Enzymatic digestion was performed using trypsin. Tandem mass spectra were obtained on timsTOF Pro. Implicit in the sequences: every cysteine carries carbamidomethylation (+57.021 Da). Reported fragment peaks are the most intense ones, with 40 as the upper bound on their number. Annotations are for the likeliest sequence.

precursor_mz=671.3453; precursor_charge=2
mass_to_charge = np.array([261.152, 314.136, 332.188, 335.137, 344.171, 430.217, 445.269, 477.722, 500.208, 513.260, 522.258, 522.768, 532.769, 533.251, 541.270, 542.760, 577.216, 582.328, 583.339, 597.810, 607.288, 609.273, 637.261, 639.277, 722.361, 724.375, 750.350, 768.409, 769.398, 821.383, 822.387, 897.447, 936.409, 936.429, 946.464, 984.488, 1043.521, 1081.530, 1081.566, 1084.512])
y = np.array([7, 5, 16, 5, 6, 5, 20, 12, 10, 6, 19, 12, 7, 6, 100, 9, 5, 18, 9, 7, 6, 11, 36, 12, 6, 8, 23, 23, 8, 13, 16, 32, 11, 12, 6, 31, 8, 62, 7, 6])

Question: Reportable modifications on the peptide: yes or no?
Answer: Modifications to report: none.

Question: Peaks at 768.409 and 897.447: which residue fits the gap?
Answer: The match is glutamate (E): gap 129.038, residue mass 129.043.

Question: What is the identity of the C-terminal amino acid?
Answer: K = lysine.

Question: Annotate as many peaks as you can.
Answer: [(261.15, "y2 +NK"), (332.19, "y3 +A"), (445.27, "y4 +I"), (582.33, "y5 +H"), (768.41, "y6 +W"), (897.45, "y7 +E"), (597.81, "y10(2+) +LPS"), (1081.53, "b9"), (541.27, "b9(2+)"), (500.21, "internal PSEW"), (637.26, "internal PSEWH"), (750.35, "internal PSEWHI")]

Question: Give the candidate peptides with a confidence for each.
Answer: FLPSEWHIANK (prob. 99%)

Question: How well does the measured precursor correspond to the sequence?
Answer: The calculated m/z comes out at 671.3511, for an error of -8.7 ppm.

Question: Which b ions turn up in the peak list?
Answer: b9.